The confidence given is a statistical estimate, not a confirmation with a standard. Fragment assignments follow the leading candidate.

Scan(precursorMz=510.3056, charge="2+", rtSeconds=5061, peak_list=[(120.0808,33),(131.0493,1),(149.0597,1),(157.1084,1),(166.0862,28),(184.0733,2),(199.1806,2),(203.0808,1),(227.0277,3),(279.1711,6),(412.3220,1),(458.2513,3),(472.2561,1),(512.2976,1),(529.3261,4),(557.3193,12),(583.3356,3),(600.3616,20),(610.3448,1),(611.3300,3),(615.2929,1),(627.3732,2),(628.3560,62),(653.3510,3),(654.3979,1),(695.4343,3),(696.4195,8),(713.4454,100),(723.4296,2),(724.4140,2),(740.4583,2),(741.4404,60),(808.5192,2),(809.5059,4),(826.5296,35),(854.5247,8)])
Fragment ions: 166.0862 is y1 +F, 279.1711 is y2 +L, 458.2513 is b4, 557.3193 is b5 +V, 628.3560 is b6 +A, 741.4404 is b7 +L, 854.5247 is b8 +L, 610.3448 is b6-H2O, 611.3300 is b6-NH3, 723.4296 is b7-H2O, 724.4140 is b7-NH3, 529.3261 is a5, 600.3616 is a6, 713.4454 is a7, 826.5296 is a8, 472.2561 is internal PFGVA, 120.0808 is immonium F
Proposed peptide: RPFGVALLF
Confidence in the match: 0.99
Alternative assignments: none
Calculated monoisotopic mass: 1018.5964 Da; Mass error: +0.3 ppm; Explained intensity: 90%; Backbone bonds with an ion: 5 of 8; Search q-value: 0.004; From protein: Proteasome subunit alpha type-5 (PSMA5, P28066)

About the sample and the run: Sample from Homo sapiens. Conditions of this sample: material: lung tumor tissue; clinical group: non-small cell lung carcinoma; extract: MHC class I immunoprecipitation (W6/32), eluted peptides. These peptides were analyzed without prior protease digestion. Measured on orbitrap.